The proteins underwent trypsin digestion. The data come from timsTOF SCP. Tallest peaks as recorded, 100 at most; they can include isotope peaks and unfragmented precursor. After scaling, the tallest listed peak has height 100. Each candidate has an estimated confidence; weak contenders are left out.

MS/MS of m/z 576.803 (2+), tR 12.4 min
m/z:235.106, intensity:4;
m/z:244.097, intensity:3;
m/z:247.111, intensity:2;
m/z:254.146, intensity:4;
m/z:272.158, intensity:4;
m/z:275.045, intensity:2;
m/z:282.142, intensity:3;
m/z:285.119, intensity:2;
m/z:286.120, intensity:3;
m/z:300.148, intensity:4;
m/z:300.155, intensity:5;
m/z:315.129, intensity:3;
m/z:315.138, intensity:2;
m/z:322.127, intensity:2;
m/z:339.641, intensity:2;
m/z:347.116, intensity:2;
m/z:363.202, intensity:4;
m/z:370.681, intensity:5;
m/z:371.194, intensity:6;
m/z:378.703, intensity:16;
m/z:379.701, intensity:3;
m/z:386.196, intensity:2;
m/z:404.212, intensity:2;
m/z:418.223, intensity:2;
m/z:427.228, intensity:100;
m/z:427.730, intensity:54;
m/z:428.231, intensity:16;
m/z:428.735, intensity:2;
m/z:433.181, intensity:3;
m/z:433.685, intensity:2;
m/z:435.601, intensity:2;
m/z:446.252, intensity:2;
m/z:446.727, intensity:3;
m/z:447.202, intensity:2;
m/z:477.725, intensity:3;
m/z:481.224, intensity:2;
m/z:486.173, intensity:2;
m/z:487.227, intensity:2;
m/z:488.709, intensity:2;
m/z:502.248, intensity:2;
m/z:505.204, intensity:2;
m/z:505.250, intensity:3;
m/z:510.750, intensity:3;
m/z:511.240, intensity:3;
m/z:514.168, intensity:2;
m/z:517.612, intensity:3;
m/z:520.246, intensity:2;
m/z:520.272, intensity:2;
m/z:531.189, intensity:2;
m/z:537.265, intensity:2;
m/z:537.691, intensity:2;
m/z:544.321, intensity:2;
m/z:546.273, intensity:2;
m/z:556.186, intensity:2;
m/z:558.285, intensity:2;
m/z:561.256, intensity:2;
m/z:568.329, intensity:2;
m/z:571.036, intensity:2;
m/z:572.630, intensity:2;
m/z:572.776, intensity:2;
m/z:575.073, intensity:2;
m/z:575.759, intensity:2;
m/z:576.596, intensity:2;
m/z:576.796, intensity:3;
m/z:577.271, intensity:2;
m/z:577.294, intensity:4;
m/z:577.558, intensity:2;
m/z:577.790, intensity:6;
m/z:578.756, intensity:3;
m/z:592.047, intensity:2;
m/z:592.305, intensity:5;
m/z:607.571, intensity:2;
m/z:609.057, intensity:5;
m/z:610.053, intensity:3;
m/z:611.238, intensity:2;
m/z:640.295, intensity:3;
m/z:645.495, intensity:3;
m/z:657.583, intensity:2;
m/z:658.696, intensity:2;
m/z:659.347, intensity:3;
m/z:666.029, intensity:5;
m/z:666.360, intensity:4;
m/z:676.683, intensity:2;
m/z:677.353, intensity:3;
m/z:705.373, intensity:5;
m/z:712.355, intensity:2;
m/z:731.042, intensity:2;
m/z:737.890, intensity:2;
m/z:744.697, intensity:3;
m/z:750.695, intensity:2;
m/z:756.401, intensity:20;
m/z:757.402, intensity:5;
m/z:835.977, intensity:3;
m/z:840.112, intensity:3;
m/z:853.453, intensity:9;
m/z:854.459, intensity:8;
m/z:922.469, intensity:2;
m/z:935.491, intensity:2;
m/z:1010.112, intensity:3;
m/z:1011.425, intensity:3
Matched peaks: y4 = 544.321; y5 +D = 659.347; y6 +P = 756.401; y6^2 = 378.703; y7 +P = 853.453; y7^2 = 427.228; b3 +EGI = 300.155; y7-18^2 = 418.223; b3-18 = 282.142; b9-18^2 = 502.248; a3 = 272.158; y7^2+i = 427.730; y7^2+2i = 428.231; y7^2+3i = 428.735; y6+i = 757.402; y7+i = 854.459
Suggested sequence: EGIPPDQQRL (toss-up)
Precursor neutral mass: 1151.591 Da